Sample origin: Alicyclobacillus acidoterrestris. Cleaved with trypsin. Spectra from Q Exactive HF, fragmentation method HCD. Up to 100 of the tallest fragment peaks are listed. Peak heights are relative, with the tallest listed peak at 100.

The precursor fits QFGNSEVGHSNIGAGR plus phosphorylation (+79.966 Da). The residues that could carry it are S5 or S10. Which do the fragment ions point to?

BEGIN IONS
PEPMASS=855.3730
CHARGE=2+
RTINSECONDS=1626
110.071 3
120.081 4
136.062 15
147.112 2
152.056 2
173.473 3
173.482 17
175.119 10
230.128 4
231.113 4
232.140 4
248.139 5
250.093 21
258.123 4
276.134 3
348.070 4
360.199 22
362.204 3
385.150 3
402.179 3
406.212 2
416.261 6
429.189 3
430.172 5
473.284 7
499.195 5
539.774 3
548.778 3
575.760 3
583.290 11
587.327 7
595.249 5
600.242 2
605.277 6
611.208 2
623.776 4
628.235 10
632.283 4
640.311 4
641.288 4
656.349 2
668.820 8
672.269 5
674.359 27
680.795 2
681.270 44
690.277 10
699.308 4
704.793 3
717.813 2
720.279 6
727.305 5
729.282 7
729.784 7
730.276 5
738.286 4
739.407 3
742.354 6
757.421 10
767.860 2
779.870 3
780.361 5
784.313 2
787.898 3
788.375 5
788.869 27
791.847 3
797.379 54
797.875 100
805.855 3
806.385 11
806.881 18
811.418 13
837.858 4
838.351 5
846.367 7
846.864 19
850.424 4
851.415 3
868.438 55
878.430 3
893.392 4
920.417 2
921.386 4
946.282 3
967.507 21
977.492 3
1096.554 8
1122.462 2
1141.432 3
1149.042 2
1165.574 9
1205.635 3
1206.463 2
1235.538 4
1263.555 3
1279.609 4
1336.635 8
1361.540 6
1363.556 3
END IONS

The evidence from y7 at 674.359, y9 at 868.438 and y10 at 967.507 fits S5 and not S10. S5 is the site: QFGNS(ph)EVGHSNIGAGR.

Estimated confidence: confident, 99%
Explained peaks: 175.119 is y1, 232.140 is y2, 360.199 is y4, 473.284 is y5, 587.327 is y6, 674.359 is y7, 811.418 is y8, 406.212 is y8²⁺, 868.438 is y9, 967.507 is y10, 1096.554 is y11, 548.778 is y11²⁺, 1263.555 is y12, 632.283 is y12²⁺, 717.813 is y14²⁺, 276.134 is b2, 656.349 is y7-H2O, 850.424 is y9-H2O, 851.415 is y9-NH3, 539.774 is y11-H2O²⁺, 1165.574 is y12-H3PO4, 583.290 is y12-H3PO4²⁺, 1279.609 is y13-H3PO4, 640.311 is y13-H3PO4²⁺, 1336.635 is y14-H3PO4, 668.820 is y14-H3PO4²⁺, 742.354 is y15-H3PO4²⁺, 258.123 is b2-H2O, 429.189 is b4-H2O, 430.172 is b4-NH3, 248.139 is a2, 806.385 is precursor-H3PO4²⁺, 846.367 is precursor-H2O²⁺, 846.864 is precursor-NH3²⁺, 110.071 is imm(H), 120.081 is imm(F), 806.881 is precursor-H3PO4²⁺ isotope